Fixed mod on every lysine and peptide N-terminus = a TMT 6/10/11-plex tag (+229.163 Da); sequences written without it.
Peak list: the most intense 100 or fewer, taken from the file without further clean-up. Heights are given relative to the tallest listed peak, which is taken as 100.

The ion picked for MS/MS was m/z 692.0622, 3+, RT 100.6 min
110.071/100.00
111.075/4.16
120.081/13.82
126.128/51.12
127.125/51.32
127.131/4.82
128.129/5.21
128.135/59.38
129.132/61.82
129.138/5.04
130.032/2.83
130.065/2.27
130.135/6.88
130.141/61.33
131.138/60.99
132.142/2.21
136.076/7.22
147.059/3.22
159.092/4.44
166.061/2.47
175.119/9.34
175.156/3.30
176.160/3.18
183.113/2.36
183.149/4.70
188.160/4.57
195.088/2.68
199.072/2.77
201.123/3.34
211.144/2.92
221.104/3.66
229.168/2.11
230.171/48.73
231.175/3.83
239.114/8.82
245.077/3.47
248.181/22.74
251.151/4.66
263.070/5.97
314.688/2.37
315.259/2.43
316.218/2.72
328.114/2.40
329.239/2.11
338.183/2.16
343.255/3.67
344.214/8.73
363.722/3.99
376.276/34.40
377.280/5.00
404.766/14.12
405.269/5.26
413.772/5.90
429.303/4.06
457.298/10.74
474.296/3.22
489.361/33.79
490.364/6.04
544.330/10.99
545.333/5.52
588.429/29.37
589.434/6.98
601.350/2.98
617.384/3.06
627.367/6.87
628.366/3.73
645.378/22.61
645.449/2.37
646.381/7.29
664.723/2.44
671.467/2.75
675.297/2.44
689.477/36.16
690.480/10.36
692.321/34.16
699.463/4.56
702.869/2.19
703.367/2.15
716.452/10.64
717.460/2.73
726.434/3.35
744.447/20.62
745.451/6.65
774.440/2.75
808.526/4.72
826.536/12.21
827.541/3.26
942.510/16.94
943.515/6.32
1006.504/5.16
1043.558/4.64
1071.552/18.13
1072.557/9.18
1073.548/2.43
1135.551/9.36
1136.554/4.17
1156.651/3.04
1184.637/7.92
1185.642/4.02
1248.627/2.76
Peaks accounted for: {"376.276": "y_1", "489.361": "y_2", "588.429": "y_3", "689.477": "y_4", "826.536": "y_5", "413.772": "y_5++", "344.214": "b_1", "457.298": "b_2", "544.330": "b_3", "645.378": "b_4", "744.447": "b_5", "1006.504": "b_7", "1135.551": "b_8", "1248.627": "b_9", "671.467": "y_4-H2O", "808.526": "y_5-H2O", "404.766": "y_5-H2O++", "627.367": "b_4-H2O", "726.434": "b_5-H2O", "942.510": "b_7-CH4SO", "1071.552": "b_8-CH4SO", "1184.637": "b_9-CH4SO", "316.218": "a_1", "429.303": "a_2", "617.384": "a_4", "716.452": "a_5", "183.113": "int. LS-H2O", "201.123": "int. LS", "221.104": "int. HT-H2O", "239.114": "int. HT", "245.077": "int. DE", "251.151": "int. IH", "263.070": "int. M[Oxidation]D", "338.183": "int. HTV", "110.071": "immonium H", "230.171": "whole tag", "126.128": "reporter ion", "127.125": "reporter ion", "127.131": "reporter ion", "128.129": "reporter ion", "128.135": "reporter ion", "129.132": "reporter ion", "129.138": "reporter ion", "130.135": "reporter ion", "130.141": "reporter ion", "131.138": "reporter ion", "111.075": "immonium H 13C", "132.142": "reporter ion 13C", "231.175": "whole tag 13C", "377.280": "y_1 13C", "405.269": "y_5-H2O++ 13C", "490.364": "y_2 13C", "545.333": "b_3 13C", "589.434": "y_3 13C", "628.366": "b_4-H2O 13C", "646.381": "b_4 13C", "690.480": "y_4 13C", "717.460": "a_5 13C", "745.451": "b_5 13C", "827.541": "y_5 13C", "943.515": "b_7-CH4SO 13C", "1072.557": "b_8-CH4SO 13C", "1136.554": "b_8 13C", "1185.642": "b_9-CH4SO 13C"}
Interpretation: NLSTVM[Oxidation]DEIHTVLK
Probability correct: 0.99
Elemental formula: C85[13C]8H158N20[15N]2O28S
Precursor error: +4.9 ppm
Intensity explained: 84%
Bond coverage: 12 of 13
Protein: Cell division cycle and apoptosis regulator protein 1 (CCAR1, Q8IX12)
Protein positions: 1117-1130
Species: Homo sapiens
Precursor neutral mass: 2073.165 Da
Residues the ladder does not order: M6-D7

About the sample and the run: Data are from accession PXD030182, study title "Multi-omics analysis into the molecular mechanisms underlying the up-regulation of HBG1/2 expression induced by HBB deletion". The sample analysed here came from Homo sapiens. Experimental condition: strain: HUDEP2; material: cells; mixed conditions: wild type and HBB knockout. Peptides were generated by digestion with trypsin. Instrument = LTQ Orbitrap; fragmentation = HCD.